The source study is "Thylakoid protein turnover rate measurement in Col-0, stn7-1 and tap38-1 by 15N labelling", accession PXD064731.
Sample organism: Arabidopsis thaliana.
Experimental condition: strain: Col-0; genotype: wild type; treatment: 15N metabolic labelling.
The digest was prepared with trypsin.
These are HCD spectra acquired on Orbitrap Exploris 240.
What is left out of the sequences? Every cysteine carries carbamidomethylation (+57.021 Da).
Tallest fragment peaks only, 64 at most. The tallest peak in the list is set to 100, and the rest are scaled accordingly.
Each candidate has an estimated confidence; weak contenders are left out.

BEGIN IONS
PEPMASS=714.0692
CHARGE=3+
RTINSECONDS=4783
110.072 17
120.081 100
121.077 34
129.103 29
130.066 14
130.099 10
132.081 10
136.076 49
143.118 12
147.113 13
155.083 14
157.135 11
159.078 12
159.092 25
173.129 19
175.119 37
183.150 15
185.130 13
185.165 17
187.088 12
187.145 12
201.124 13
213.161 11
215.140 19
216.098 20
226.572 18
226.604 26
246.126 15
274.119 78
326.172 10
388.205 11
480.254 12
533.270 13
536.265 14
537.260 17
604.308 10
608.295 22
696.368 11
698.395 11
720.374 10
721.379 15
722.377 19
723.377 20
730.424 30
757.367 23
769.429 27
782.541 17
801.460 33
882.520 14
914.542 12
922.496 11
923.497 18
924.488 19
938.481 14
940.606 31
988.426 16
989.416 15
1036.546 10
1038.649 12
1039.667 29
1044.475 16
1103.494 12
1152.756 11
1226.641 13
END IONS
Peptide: IRDALEALESQLASLQNLR [probable, 90%]
Modifications: none; Formula: C91H158N28O31; Precursor mass error: +9.8 ppm; Intensity explained: 14%; Backbone bonds with an ion: 7 of 18; Precursor neutral mass: 2139.186 Da; Residues whose order the peaks leave open: I1-E6, E9-Q11, S14-L18
Matched peaks:
175.119,y1
698.395,b6
730.424,y6
769.429,b7
801.460,y7
882.520,b8
914.542,y8
1226.641,b11